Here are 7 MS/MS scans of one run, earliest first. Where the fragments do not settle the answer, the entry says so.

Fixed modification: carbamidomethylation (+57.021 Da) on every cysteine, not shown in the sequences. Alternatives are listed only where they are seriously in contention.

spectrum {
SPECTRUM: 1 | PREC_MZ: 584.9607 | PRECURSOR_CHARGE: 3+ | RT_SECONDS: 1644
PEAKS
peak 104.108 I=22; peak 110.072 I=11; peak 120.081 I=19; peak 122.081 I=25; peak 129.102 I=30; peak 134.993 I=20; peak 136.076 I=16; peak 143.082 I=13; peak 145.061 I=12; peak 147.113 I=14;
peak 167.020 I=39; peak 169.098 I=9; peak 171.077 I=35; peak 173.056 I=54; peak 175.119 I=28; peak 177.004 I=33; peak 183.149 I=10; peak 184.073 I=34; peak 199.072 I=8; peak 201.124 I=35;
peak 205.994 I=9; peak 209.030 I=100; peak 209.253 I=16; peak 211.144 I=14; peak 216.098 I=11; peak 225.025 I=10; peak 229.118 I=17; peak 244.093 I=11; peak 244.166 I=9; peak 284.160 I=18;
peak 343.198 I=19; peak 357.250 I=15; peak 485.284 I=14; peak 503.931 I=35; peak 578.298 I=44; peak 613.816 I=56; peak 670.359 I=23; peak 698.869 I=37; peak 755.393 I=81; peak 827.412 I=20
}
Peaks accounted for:
- a2, 145.061
- b2, 173.056
- y1, 175.119
- a3, 216.098
- b3, 244.093
- internal P[+15.9949]GL, 284.160
- y16(3+), 503.931
- y12(2+), 578.298
- y13(2+), 613.816
- y14(2+), 670.359
- y15(2+), 698.869
- y16(2+), 755.393
Peptide call: DGAP[+15.9949]GLAGAAGERGPVGER
Posterior probability: 0.40

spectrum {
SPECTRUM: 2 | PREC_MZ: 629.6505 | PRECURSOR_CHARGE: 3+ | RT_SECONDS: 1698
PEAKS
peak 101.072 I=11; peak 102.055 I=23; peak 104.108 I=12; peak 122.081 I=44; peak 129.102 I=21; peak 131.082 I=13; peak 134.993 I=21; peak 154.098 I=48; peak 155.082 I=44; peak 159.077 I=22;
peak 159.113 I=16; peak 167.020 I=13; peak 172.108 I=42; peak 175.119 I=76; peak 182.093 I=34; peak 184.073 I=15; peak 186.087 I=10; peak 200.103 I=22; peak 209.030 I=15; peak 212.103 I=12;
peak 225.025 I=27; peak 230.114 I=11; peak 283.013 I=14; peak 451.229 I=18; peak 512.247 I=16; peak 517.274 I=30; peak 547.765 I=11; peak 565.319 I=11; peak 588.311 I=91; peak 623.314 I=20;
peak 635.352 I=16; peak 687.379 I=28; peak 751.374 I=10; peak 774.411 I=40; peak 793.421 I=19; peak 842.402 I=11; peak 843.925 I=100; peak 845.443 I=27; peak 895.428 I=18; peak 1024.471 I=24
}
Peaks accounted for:
- a1, 101.072
- imm. E, 102.055
- internal AS-CO, 131.082
- internal AS, 159.077
- a2, 172.108
- y1, 175.119
- b2-H2O, 182.093
- internal AN, 186.087
- b2, 200.103
- b10-H2O(2+), 512.247
- y4, 517.274
- b11-H2O(2+), 547.765
- y5, 588.311
- precursor-H2O(3+), 623.314
- y6, 687.379
- b7-NH3, 751.374
- y7, 774.411
- y16(2+), 843.925
- y8, 845.443
- b9-NH3, 895.428
- b10-NH3, 1024.471
Peptide call: QAPLRSDSGEASVANIDR isolated at M+1
Posterior probability: 0.90

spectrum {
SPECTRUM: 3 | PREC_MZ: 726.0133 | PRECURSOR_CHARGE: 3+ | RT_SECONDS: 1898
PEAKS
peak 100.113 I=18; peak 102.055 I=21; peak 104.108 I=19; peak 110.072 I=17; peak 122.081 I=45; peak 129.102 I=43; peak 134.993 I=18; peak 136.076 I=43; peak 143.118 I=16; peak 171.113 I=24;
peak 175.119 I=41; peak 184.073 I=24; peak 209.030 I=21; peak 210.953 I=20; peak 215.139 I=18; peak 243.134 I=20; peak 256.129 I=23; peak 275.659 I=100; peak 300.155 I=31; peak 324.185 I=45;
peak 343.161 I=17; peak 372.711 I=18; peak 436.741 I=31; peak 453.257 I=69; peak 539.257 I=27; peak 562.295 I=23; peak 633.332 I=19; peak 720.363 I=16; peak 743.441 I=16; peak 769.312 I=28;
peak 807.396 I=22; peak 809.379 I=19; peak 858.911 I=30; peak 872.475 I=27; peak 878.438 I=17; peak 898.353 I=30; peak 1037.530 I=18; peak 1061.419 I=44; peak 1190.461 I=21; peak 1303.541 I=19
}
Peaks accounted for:
- imm. E, 102.055
- imm. Y, 136.076
- y1, 175.119
- internal LE-CO, 215.139
- internal LE, 243.134
- b5(2+), 275.659
- b6(2+), 324.185
- b7(2+), 372.711
- b8(2+), 436.741
- b4, 453.257
- y4, 539.257
- y6, 769.312
- b8, 872.475
- y7, 898.353
- y8, 1061.419
- y9, 1190.461
- y10, 1303.541
Peptide call: QRPAPPPQLEYEDDNSYR isolated at M+1
Posterior probability: 0.99

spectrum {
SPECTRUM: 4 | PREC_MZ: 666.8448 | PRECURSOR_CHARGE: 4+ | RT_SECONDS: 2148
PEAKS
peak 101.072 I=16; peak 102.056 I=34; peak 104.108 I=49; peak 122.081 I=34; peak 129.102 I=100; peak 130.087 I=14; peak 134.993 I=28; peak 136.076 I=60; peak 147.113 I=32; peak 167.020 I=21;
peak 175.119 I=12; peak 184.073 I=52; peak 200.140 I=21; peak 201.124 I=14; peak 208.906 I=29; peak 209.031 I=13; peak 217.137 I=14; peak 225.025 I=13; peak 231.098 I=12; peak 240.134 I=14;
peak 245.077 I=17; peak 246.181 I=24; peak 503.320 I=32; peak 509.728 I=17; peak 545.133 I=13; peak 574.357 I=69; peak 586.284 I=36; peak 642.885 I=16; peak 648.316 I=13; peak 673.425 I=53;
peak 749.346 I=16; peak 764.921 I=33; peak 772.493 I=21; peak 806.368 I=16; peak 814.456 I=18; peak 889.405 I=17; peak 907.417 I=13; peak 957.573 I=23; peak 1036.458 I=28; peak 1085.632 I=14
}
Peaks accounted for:
- imm. Q, 101.072
- imm. E, 102.056
- y1-H2O, 129.102
- y1-NH3, 130.087
- imm. Y, 136.076
- y1, 147.113
- internal AK, 200.140
- internal SL, 201.124
- internal TE, 231.098
- b2-NH3, 240.134
- internal DE, 245.077
- y2, 246.181
- y5, 503.320
- b9-H2O(2+), 509.728
- y6, 574.357
- b5, 586.284
- y13(2+), 642.885
- y7, 673.425
- b6, 749.346
- y15(2+), 764.921
- y8, 772.493
- b7, 806.368
- y16(2+), 814.456
- b8-H2O, 889.405
- b8, 907.417
- y10, 957.573
- b9, 1036.458
- y11, 1085.632
Peptide call: KQEAEYGTEVDEAKQGQVVAGSLVK isolated at M+1
Posterior probability: 0.99

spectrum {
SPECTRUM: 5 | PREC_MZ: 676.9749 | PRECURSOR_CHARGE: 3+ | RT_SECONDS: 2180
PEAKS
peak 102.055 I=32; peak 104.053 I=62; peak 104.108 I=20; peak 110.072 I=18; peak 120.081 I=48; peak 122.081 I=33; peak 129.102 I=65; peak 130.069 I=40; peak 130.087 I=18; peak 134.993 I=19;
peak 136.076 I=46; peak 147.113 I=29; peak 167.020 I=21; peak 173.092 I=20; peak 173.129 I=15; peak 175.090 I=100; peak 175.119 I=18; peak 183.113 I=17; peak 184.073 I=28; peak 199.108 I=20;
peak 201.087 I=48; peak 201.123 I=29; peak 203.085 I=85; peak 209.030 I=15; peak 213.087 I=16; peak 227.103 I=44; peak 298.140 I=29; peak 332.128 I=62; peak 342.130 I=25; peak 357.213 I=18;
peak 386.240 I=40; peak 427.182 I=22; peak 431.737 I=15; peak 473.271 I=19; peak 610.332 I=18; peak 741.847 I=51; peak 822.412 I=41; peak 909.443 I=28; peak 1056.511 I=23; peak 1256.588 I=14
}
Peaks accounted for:
- imm. E, 102.055
- imm. M, 104.053
- imm. H, 110.072
- imm. F, 120.081
- y1-H2O, 129.102
- y1-NH3, 130.087
- y1, 147.113
- internal AE-CO, 173.092
- a2, 175.090
- internal PE-CO, 199.108
- internal AE, 201.087
- y2-NH3, 201.123
- b2, 203.085
- internal DP, 213.087
- internal PE, 227.103
- internal PEA, 298.140
- b3, 332.128
- internal DPE, 342.130
- y4, 386.240
- internal PEAE, 427.182
- y5, 473.271
- y6, 610.332
- y14(2+), 741.847
- y8, 822.412
- y9, 909.443
- y10, 1056.511
- y12, 1256.588
Peptide call: MAEVDPEAEFSPDHSPAAK isolated at M+1
Posterior probability: 0.99

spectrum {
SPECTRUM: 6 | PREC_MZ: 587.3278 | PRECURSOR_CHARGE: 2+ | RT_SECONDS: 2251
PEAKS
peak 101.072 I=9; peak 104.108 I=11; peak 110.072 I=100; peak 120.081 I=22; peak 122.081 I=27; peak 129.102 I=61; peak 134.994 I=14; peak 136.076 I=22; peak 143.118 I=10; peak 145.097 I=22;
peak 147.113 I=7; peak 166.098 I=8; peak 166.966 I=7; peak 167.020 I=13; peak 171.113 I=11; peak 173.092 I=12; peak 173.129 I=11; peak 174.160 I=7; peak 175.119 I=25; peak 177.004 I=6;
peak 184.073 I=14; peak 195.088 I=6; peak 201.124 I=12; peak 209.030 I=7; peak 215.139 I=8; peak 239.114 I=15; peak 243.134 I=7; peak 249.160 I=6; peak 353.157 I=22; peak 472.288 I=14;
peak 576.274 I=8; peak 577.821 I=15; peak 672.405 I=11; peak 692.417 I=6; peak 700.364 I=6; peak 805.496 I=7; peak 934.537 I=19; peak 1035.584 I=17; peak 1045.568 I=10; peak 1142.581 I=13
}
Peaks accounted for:
- imm. Q, 101.072
- imm. H, 110.072
- imm. Y, 136.076
- y1, 175.119
- b2, 239.114
- precursor-H2O(2+), 577.821
- y5, 692.417
- y6, 805.496
- y7, 934.537
- y8, 1035.584
Peptide call: HTEIYQILR isolated at M+1
Posterior probability: 0.99

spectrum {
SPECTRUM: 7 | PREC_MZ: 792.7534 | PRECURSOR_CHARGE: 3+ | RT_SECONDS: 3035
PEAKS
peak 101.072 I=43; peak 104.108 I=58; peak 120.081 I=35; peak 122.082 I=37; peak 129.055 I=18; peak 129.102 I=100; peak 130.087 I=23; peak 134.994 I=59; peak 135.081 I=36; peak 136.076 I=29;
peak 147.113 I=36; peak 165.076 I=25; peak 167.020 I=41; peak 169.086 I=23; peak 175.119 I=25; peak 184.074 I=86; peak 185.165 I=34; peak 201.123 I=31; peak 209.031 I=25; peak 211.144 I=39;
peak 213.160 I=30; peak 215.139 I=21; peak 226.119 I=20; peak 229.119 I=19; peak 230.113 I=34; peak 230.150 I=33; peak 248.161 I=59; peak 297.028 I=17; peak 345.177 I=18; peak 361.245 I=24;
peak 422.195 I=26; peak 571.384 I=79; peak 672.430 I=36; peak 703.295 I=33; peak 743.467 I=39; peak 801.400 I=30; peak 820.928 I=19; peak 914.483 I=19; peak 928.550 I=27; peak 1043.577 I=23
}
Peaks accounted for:
- imm. Q, 101.072
- y1-H2O, 129.102
- y1-NH3, 130.087
- y1, 147.113
- b2, 230.150
- y2, 248.161
- b3, 345.177
- y3, 361.245
- y5, 571.384
- y6, 672.430
- y7, 743.467
- b7, 801.400
- b8, 914.483
- y9, 928.550
- y10, 1043.577
Peptide call: TKDLLDDLTQSTDGQATPLITK isolated at M+2
Posterior probability: 0.99

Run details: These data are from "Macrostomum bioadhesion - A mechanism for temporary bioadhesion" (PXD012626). Taxon: Macrostomum lignano. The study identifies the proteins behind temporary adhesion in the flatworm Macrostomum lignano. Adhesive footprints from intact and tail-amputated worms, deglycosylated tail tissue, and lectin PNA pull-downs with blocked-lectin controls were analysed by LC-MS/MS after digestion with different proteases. Recorded for this sample: strain: DV1. Enzymatic digestion was performed using trypsin. Measured on Q Exactive (HCD).